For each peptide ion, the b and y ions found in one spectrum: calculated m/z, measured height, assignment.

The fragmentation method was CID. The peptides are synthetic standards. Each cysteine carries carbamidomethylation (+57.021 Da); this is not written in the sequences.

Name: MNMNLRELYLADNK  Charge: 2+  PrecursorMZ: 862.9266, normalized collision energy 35
246.0907 2 b2
261.1557 22 y2
376.1827 31 y3
377.1312 7 b3
445.2046 4 b7++
447.2198 31 y4
483.2505 2 y8++
491.1741 11 b4
501.7466 4 b8++
560.3038 27 y5
561.3011 13 y9++
583.2783 4 b9++
604.2582 7 b5
617.8431 11 y10++
639.8203 9 b10++
674.8646 22 y11++
675.3389 7 b11++
723.3672 27 y6
732.8524 22 b12++
740.3848 25 y12++
760.3593 24 b6
789.8738 22 b13++
797.4063 18 y13++
836.4512 24 y7
889.4019 15 b7
965.4938 9 y8
1002.4860 42 b8
1121.5950 13 y9
1165.5493 58 b9
1234.6790 7 y10
1278.6333 76 b10
1348.7219 11 y11
1349.6704 62 b11
1464.6974 100 b12
1479.7625 4 y12
1578.7404 18 b13

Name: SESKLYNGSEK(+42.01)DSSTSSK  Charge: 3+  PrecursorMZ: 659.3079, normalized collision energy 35
216.6081 4 b4++
217.0819 8 b2
234.1448 4 y2
304.1139 2 b3
321.1768 12 y3
354.6818 2 b6++
411.7032 1 b7++
422.2245 14 y4
432.2089 7 b4
440.2140 2 b8++
441.2142 25 y8++
483.7300 4 b9++
505.7355 18 y9++
509.2566 18 y5
545.2930 9 b5
548.2513 14 b10++
549.2515 12 y10++
577.7622 21 y11++
596.2886 44 y6
633.3041 44 b11++
634.7837 19 y12++
690.8175 33 b12++
708.3563 24 b6
711.3156 100 y7
716.3154 10 y13++
734.3336 16 b13++
772.8574 5 y14++
777.8495 9 b14++
822.3992 21 b7
828.3734 15 b15++
836.9048 4 y15++
871.8894 43 b16++
879.4207 11 b8
880.4209 73 y16++
881.4211 60 y8
915.4054 7 b17++
966.4527 9 b9
1010.4637 15 y9
1095.4952 13 b10
1097.4957 3 y10
1154.5172 2 y11

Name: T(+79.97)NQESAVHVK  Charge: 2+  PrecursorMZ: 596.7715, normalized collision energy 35
246.1812 39 y2
296.0642 8 b2
320.6925 1 y6++
383.2401 80 y3
385.2138 3 y7++
424.1228 8 b3
449.2431 30 y8++
474.1846 8 b8++
482.3085 58 y4
506.2645 70 y9++
523.7188 13 b9++
553.1654 47 b4
640.1974 78 b5
711.2345 2 b6
769.4203 100 y7
810.3029 11 b7
897.4789 27 y8
947.3619 15 b8
1011.5218 11 y9
1046.4303 25 b9

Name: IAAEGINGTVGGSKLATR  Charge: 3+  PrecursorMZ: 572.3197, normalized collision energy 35
175.1190 1 y1
185.1284 11 b2
256.1656 4 b3
276.1666 4 y2
347.2037 4 y3
385.2082 7 b4
395.2325 3 y8++
442.2296 6 b5
444.7667 1 y9++
460.2878 7 y4
495.2906 1 y10++
523.8013 3 y11++
555.3137 18 b6
580.8228 16 y12++
588.3828 4 y5
628.3357 4 b14++
637.3647 10 y13++
665.8755 55 y14++
669.3566 2 b7
675.4148 2 y6
684.8777 3 b15++
720.3963 2 b16++
726.3781 2 b8
730.3968 34 y15++
765.9153 100 y16++
770.9201 1 b17++
789.4577 2 y8
801.4339 34 y17++
1160.6382 1 y12